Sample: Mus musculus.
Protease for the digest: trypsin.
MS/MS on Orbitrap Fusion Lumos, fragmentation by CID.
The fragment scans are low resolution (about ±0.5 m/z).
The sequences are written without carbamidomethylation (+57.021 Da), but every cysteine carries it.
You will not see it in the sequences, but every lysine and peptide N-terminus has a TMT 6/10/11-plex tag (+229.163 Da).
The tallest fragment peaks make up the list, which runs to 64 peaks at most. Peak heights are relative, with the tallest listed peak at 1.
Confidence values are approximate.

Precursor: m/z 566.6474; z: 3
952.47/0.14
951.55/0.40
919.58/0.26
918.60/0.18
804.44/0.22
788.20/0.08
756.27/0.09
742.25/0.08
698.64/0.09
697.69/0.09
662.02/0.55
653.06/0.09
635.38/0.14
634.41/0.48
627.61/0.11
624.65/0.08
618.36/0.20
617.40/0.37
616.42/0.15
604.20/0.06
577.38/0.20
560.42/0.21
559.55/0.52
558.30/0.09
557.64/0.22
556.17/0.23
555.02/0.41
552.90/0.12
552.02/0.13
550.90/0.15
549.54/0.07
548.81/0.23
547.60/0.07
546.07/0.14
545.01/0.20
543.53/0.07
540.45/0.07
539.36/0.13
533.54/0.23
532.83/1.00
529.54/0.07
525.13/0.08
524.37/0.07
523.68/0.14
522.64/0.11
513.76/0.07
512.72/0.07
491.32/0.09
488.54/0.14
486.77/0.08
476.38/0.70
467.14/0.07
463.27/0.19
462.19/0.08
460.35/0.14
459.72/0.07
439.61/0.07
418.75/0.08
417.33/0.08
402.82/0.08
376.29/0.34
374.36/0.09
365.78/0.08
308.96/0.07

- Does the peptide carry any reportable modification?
  Yes, the peptide is modified: oxidation on M2.

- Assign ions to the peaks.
  y1 376.29 | y2 463.27 | y3 577.38 | y4 634.41 | y5++ 374.36 | b5 804.44 | b5++ 402.82 | b6 951.55 | b6++ 476.38 | b7++ 532.83 | b10++ 662.02 | y4-H2O 616.42 | y4-NH3 617.40 | b10-H2O++ 653.06 | y4 iso1 635.38 | b6 iso1 952.47

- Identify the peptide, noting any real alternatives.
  {"QM(ox)IGEFLGNSK": "firm"}

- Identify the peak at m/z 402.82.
  Ion: b5++. m/z: 402.82. Corresponds to the first 5 residues (QMIGE), charge 2+.